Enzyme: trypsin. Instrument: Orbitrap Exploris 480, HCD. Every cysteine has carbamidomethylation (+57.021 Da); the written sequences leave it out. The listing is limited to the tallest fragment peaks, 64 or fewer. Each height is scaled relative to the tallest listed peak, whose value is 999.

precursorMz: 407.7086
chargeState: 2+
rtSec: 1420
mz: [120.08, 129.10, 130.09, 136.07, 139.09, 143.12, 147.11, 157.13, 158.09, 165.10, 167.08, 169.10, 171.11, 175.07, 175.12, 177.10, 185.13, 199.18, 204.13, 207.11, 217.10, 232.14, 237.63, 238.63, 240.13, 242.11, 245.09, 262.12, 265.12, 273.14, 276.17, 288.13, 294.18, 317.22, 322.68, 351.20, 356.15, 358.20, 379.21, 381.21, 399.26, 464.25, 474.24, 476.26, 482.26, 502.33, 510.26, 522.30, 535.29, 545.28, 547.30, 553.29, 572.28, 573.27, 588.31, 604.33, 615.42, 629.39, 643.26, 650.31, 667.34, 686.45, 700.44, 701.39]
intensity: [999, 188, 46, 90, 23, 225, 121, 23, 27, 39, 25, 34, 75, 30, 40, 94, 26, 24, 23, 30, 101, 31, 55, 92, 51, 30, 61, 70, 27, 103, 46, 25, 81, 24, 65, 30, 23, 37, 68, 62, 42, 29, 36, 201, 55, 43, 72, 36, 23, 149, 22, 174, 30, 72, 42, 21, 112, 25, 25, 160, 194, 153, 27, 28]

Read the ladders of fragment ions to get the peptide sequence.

Precursor record: m/z 407.7086 | charge 2+ | neutral mass 813.403 Da.

y series, C-terminal residue first, counted from water plus a proton (19.018):
y1 147.11: +128.09 = K
y2 294.18: +147.07 = F
y3 381.21: +87.03 = S
y4 482.26: +101.05 = T
y5 553.29: +71.03 = A
y6 667.34: +114.05 = N
From the last y ion up to MH+: 147.07 = F

Calculated mass 813.402 Da; matched peptide FNATSFK.

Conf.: confident
Peaks accounted for:
mz,ion
120.08,imm(F)
129.10,y1-H2O
130.09,y1-NH3
147.11,y1
245.09,b2-NH3
262.12,b2
276.17,y2-H2O
294.18,y2
381.21,y3
482.26,y4
535.29,y5-H2O
553.29,y5
650.31,y6-NH3
667.34,y6